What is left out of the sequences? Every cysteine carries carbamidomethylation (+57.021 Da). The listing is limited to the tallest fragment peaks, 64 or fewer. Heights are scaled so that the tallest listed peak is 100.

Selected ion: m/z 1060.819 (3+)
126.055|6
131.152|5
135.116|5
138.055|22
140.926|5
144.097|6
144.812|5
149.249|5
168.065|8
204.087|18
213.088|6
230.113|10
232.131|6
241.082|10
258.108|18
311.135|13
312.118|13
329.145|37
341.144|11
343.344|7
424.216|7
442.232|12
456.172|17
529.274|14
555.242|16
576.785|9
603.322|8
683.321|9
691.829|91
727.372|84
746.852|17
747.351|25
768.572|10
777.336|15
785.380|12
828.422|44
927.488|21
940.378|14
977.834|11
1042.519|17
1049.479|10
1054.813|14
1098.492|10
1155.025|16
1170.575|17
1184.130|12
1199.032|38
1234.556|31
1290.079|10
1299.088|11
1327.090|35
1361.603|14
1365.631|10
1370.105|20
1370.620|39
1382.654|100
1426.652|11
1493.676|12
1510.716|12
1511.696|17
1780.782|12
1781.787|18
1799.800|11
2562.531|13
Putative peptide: QEALSGQASGGNDNNQVQPDQDVTPTSGTHK
Assignment confidence: good, 90%
Mods: none
Molecular formula: C127H202N42O54
Matched intensity: 66%
Backbone bonds with an ion: 13 of 30
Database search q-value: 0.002
Observed mass: 3179.435 Da
Order not shown by the fragments: Q1-E2, S5-A8, G10-V17, P19-D20, P25-T26, S27-K31
What each peak is: {"1382.654": "y13", "691.829": "y13^2+", "727.372": "y7", "828.422": "y8", "329.145": "b3", "747.351": "y14-NH3^2+", "927.488": "y9", "1370.105": "y27^2+", "258.108": "b2", "1781.787": "b18-NH3", "1042.519": "y10", "746.852": "y14-H2O^2+", "456.172": "int(PDQD)", "1170.575": "y11", "555.242": "int(PDQDV)", "1155.025": "y22^2+", "1054.813": "precursor-H2O^3+", "1361.603": "y27-NH3^2+", "529.274": "y5", "312.118": "b3-NH3", "311.135": "b3-H2O", "1510.716": "y14", "785.380": "b8", "442.232": "b4", "1780.782": "b18-H2O", "1493.676": "y14-NH3", "341.144": "int(QPD)", "1426.652": "y28^2+", "241.082": "b2-NH3", "1365.631": "y13-NH3", "230.113": "a2", "683.321": "y13-NH3^2+", "576.785": "y11-H2O^2+", "424.216": "b4-H2O", "213.088": "int(PD)"}

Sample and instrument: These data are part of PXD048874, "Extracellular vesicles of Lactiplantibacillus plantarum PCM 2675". Experimental condition: organism: Lactiplantibacillus plantarum; strain: PCM 2675; material: extracellular vesicles; medium: MRS agar. The protease here was trypsin. The mass spectrometer used for acquisition was Q Exactive HF.